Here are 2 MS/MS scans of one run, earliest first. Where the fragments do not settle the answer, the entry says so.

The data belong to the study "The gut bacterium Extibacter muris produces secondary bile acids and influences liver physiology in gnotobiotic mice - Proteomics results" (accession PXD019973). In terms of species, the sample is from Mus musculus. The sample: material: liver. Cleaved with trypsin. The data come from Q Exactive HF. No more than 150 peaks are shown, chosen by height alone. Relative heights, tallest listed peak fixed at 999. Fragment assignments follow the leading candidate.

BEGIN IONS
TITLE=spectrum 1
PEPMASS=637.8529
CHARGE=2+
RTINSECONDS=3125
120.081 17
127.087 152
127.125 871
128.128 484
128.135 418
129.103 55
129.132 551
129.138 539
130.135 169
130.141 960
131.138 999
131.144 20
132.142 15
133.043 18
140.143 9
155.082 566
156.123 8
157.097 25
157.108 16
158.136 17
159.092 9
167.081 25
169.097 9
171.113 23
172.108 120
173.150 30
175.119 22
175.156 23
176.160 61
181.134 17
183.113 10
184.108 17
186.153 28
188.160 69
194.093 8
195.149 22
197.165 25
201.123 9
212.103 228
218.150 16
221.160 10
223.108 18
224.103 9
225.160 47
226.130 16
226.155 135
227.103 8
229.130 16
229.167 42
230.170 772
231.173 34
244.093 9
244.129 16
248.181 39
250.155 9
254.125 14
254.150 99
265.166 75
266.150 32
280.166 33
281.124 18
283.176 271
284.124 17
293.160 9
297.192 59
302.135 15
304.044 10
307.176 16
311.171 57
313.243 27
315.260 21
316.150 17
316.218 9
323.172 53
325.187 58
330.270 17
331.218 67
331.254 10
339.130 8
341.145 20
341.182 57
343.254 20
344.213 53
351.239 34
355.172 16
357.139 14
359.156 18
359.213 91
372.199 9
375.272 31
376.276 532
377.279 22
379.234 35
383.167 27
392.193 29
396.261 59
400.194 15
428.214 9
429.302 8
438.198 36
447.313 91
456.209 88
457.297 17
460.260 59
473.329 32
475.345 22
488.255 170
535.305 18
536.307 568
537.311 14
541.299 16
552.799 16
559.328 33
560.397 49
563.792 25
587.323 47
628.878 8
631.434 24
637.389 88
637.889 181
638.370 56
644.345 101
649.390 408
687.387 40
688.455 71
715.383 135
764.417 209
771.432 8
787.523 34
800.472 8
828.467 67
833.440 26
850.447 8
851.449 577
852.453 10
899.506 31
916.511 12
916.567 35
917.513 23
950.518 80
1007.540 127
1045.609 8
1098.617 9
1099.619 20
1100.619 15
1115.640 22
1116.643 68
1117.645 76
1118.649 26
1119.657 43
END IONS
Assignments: none made
Potential peptides: not identified
Neutral mass: 1273.691 Da

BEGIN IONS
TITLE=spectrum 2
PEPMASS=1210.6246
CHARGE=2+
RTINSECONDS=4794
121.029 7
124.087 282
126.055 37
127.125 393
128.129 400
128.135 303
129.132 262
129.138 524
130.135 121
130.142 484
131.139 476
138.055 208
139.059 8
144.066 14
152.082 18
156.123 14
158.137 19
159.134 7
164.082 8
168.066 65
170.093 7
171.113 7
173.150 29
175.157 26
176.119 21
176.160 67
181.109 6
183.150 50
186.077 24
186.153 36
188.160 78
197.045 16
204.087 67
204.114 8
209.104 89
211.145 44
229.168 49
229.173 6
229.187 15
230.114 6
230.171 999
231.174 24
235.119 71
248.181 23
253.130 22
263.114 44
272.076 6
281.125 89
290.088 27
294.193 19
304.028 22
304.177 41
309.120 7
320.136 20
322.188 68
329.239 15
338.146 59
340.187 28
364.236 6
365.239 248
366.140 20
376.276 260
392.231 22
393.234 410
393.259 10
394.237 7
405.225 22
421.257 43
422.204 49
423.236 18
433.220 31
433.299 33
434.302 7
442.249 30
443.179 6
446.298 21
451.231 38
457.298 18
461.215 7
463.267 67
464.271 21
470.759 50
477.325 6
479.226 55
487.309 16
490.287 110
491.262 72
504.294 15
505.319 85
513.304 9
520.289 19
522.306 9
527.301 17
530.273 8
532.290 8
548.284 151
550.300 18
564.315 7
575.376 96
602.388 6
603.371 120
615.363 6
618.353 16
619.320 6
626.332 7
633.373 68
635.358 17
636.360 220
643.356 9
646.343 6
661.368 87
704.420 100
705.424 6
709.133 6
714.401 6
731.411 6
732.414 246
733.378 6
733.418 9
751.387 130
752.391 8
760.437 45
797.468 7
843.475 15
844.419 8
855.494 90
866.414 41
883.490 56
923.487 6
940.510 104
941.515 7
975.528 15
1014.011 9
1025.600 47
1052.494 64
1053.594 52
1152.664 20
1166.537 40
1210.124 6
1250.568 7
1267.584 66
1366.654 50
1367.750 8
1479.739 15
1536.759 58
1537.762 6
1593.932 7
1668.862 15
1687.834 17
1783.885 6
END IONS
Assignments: none made
Potential peptides: unknown
Neutral mass: 2419.235 Da